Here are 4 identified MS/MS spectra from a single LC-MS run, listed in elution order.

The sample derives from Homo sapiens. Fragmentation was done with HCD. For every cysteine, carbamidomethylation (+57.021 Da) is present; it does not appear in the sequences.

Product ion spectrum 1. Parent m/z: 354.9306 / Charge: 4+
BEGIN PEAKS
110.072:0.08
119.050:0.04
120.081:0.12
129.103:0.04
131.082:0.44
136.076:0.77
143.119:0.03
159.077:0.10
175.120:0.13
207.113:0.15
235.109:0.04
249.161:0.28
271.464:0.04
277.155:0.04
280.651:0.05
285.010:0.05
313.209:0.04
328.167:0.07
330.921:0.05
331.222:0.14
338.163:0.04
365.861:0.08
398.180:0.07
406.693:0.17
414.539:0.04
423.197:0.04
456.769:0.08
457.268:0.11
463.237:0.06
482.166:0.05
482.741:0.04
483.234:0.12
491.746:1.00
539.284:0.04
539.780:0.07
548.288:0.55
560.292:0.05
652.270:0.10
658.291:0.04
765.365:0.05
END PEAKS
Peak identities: 175.120: y1 +R | 331.222: y2 +R | 560.292: y4 +ND | 280.651: y4++ | 338.163: y5++ +D | 406.693: y6++ +H | 271.464: y6+++ | 463.237: y7++ +L | 491.746: y8++ +G | 328.167: y8+++ | 548.288: y9++ +L | 365.861: y9+++ | 159.077: b2 +SA | 313.209: y2-H2O | 658.291: y5-NH3 | 398.180: y6-NH3++ | 482.741: y8-H2O++ | 483.234: y8-NH3++ | 539.284: y9-H2O++ | 539.780: y9-NH3++ | 131.082: a2 | 207.113: int(AY-CO) | 235.109: int(AY) | 249.161: int(YL-CO) | 277.155: int(YL) | 423.197: int(GLHD) | 482.166: int(HDND) | 110.072: immonium H | 136.076: immonium Y
Peptide call: SAYLGLHDNDRR
Match confidence: near certain
PTMs: none
Precursor error: +1.9 ppm
Stretches of unproven order: S1-A2, N9-D10

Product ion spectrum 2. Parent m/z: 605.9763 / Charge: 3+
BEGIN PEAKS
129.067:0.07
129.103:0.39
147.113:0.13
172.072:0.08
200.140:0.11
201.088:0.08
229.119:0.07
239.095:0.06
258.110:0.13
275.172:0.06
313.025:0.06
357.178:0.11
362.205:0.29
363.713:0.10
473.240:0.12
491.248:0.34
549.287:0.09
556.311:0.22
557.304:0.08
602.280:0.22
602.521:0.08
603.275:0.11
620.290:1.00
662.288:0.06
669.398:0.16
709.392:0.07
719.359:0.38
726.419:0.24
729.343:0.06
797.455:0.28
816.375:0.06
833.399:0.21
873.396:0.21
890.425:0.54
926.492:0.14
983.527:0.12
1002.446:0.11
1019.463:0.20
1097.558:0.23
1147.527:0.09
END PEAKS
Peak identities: 147.113: y1 +K | 275.172: y2 +Q | 362.205: y3 +S | 491.248: y4 +E | 620.290: y5 +E | 719.359: y6 +V | 833.399: y7 +N | 890.425: y8 +G | 1019.463: y9 +E | 1147.527: y11 +GA | 200.140: b2 +AK | 556.311: b5 +VEQ | 669.398: b6 +L | 726.419: b7 +G | 363.713: b7++ | 797.455: b8 +A | 926.492: b9 +E | 983.527: b10 +G | 1097.558: b11 +N | 549.287: b11++ | 129.103: y1-H2O | 473.240: y4-H2O | 602.280: y5-H2O | 816.375: y7-NH3 | 873.396: y8-NH3 | 1002.446: y9-NH3 | 709.392: b7-NH3 | 129.067: int(GA) | 172.072: int(GN) | 201.088: int(AE) | 229.119: int(VE) | 258.110: int(EQ) | 357.178: int(VEQ)
Peptide call: AKVEQLGAEGNVEESQK
Match confidence: near certain
PTMs: none
Precursor error: +3.3 ppm
Stretches of unproven order: A1-K2, V3-Q5

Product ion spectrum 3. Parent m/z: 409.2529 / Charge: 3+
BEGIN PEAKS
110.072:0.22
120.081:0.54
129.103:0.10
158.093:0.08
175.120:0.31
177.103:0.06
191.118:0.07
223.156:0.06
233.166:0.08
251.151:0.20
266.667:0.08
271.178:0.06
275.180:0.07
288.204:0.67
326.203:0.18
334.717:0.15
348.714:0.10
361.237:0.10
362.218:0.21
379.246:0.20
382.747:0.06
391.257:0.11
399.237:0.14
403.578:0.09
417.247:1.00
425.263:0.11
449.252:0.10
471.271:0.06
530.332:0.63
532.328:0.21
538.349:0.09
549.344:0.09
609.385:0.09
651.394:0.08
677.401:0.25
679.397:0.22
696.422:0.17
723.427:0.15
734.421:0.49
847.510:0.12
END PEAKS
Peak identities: 175.120: y1 +R | 288.204: y2 +I | 417.247: y3 +E | 530.332: y4 +I | 677.401: y5 +F | 734.421: y6 +G | 847.510: y7 +L | 379.246: b3 +KLH | 275.180: b5++ +LG | 696.422: b6 +F | 348.714: b6++ | 158.093: y1-NH3 | 271.178: y2-NH3 | 399.237: y3-H2O | 361.237: b3-H2O | 362.218: b3-NH3 | 532.328: b5-NH3 | 266.667: b5-NH3++ | 679.397: b6-NH3 | 403.578: parent-NH3+++ | 223.156: int(LH-CO) | 251.151: int(LH) | 110.072: immonium H | 120.081: immonium F
Peptide call: KLHLGFIEIR
Match confidence: near certain
PTMs: none
Precursor error: +2.1 ppm
Stretches of unproven order: K1-H3

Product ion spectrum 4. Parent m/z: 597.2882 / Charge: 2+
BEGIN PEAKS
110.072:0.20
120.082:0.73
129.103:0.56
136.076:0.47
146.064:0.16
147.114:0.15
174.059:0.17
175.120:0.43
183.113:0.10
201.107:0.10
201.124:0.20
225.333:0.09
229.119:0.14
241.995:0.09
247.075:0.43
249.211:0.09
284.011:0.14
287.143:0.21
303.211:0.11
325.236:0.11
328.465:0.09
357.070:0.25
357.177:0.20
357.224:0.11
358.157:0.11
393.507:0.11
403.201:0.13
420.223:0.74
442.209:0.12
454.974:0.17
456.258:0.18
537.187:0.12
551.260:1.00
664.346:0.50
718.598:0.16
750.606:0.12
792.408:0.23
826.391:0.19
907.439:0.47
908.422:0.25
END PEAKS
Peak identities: 175.120: y1 +R | 420.223: y4 +GTS | 551.260: y5 +M | 664.346: y6 +L | 792.408: y7 +Q | 907.439: y8 +D | 174.059: b1 +[Acetyl]-M | 287.143: b2 +L | 403.201: y4-NH3 | 146.064: a1 | 201.124: int(LD-CO) | 229.119: int(LD) | 357.177: int(LDQ)
Peptide call: [Acetyl]-MLDQLMGTSR
Match confidence: near certain
PTMs: acetylation on the N-terminus
Precursor error: +3.2 ppm
Stretches of unproven order: G7-S9